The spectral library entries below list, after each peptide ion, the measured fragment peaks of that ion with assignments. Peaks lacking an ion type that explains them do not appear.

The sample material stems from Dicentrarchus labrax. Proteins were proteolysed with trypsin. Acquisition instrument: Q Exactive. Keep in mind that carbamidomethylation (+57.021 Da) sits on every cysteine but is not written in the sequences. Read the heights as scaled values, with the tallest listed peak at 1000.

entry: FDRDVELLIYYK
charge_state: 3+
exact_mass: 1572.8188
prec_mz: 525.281
mass_to_charge: [120.081, 762.341, 136.076, 129.102, 310.176, 147.113, 875.423, 199.180, 586.322, 473.239, 227.175, 130.086, 534.231, 699.407, 633.297, 299.138, 277.154, 812.490, 249.159, 734.345, 327.133]
I: [1000, 656, 452, 413, 401, 368, 357, 305, 284, 282, 241, 218, 216, 205, 132, 109, 92, 87, 83, 82, 75]
label: ["immonium F", "b6", "immonium Y", "y1-H2O", "y2", "y1", "b7", "int. LL-CO", "y4", "y3", "int. LL", "y1-NH3", "b4", "y5", "b5", "int. YY-CO", "int. IY", "y6", "int. IY-CO", "a6", "int. YY"]
P(correct): 0.99

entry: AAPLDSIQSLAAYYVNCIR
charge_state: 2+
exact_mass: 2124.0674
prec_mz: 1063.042
mass_to_charge: [1129.546, 326.171, 1457.721, 1329.662, 1058.508, 987.471, 824.408, 1242.630, 413.203, 183.149, 562.276, 1657.837, 661.344, 654.345, 1440.698, 1772.862, 1570.803, 211.144, 175.119, 240.134, 526.287, 650.349, 397.208, 448.235, 555.277, 1439.712, 537.267, 996.534, 468.246, 298.140, 668.360, 545.249, 316.150, 978.525, 288.203, 796.419, 201.123, 1885.947, 329.182, 807.382, 640.364]
I: [1000, 998, 915, 830, 696, 528, 513, 380, 378, 303, 247, 227, 209, 197, 185, 183, 179, 169, 168, 136, 123, 109, 104, 88, 86, 81, 69, 68, 65, 62, 59, 54, 46, 45, 42, 39, 39, 37, 36, 36, 35]
label: ["y9", "int. PLD", "y12", "y11", "y8", "y7", "y6", "y10", "int. PLDS", "int. PL-CO", "y4", "y14", "y5", "int. PLDSIQ", "y12-NH3", "y15", "y13", "int. PL", "y1", "b3", "int. PLDSI", "b7-H2O", "int. APLD", "y3", "b6", "y12-H2O", "b6-H2O", "b10", "b5", "int. LDS-H2O", "b7", "y4-NH3", "int. LDS", "b10-H2O", "y2", "b8", "int. SI", "y16", "int. SIQ", "y6-NH3", "a7"]
P(correct): 0.99